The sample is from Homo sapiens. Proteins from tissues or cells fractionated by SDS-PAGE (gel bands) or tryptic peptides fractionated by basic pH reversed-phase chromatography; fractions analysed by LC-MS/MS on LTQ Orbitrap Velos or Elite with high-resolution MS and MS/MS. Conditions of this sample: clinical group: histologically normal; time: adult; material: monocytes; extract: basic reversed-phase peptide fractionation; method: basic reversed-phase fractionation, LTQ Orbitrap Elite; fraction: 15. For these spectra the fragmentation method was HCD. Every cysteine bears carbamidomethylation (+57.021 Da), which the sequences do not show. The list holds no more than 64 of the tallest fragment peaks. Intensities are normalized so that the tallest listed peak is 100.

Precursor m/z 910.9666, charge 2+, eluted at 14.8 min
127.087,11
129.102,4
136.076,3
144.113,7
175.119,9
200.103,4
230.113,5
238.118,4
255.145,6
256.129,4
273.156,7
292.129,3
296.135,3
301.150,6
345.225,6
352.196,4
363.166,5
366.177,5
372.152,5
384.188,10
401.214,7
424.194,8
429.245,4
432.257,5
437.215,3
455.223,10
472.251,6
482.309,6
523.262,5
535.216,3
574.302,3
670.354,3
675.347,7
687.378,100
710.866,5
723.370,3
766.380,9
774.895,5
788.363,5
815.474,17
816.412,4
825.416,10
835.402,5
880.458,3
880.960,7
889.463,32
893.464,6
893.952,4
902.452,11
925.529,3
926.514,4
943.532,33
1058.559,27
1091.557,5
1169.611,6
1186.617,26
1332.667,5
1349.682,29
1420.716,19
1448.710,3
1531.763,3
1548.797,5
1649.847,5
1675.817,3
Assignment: [Carbamyl]-KTQAYQDQKPGTSGLR
Reliability: almost certain
PTMs: carbamylation on the N-terminus
Molecular formula: C76H125N25O27
Error: +0.5 ppm
Matched intensity: 73%
Protein: Phosphoglucomutase-1 (PGM1, P36871)
Precursor neutral mass: 1819.919 Da
Residues whose order the peaks leave open: P10-T12, G14-L15
Annotation: 136.076: Y immonium, 144.113: a1, 175.119: y1, 200.103: internal-QA, 230.113: internal-TQ, 255.145: b2-H2O, 256.129: b2-NH3, 273.156: b2, 292.129: internal-YQ, 301.150: internal-TQA, 345.225: y3, 363.166: internal-QAY, 372.152: internal-QDQ, 384.188: b3-NH3, 401.214: b3, 432.257: y4, 455.223: b4-NH3, 472.251: b4, 535.216: internal-YQDQ, 670.354: y7-NH3, 675.347: y12 2+, 687.378: y7, 710.866: y13 2+, 766.380: y14-NH3 2+, 774.895: y14 2+, 815.474: y8, 816.412: y15-H2O 2+, 825.416: y15 2+, 902.452: precursor-NH3 2+, 925.529: y9-H2O, 926.514: y9-NH3, 943.532: y9, 1058.559: y10, 1186.617: y11, 1349.682: y12, 1420.716: y13, 1531.763: y14-NH3